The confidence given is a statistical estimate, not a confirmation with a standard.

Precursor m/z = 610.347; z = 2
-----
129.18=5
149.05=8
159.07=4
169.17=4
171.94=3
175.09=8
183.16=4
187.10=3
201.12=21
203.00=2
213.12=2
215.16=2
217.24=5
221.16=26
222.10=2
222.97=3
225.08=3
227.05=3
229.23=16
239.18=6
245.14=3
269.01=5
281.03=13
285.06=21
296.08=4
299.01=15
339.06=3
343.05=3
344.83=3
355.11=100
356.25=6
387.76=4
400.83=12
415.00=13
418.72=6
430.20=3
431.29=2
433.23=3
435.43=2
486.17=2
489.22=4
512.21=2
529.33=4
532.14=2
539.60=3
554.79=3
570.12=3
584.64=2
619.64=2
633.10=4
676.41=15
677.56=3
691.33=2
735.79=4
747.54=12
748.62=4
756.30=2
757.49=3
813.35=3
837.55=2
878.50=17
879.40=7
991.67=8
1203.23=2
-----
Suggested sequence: DLIMAFLQLR (99%)
Monoisotopic mass: 1218.6795 Da
Intensity explained: 25%
Protein: Topoisomerase subunit TopoM (topoM, A0QPN1)
Residues: 351-360
Neutral mass: 1218.679 Da
Fragment matches:
- 175.09: y1
- 201.12: a2
- 229.23: b2
- 529.33: y4
- 676.41: y5
- 677.56: y5 iso1
- 691.33: b6
- 747.54: y6
- 748.62: y6 iso1
- 878.50: y7
- 879.40: y7 iso1
- 991.67: y8

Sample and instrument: The sample derives from Mycolicibacterium smegmatis. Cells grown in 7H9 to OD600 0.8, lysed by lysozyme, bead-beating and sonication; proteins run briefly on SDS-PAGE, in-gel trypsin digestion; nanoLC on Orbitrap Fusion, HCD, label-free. Recorded for this sample: material: whole cells; medium: Middlebrook 7H9; time: mid-exponential phase (OD600 0.8); genotype: wild type. Digestion was done with trypsin. Acquisition instrument: Orbitrap Fusion. Expect fragment mass errors of up to 0.5 m/z.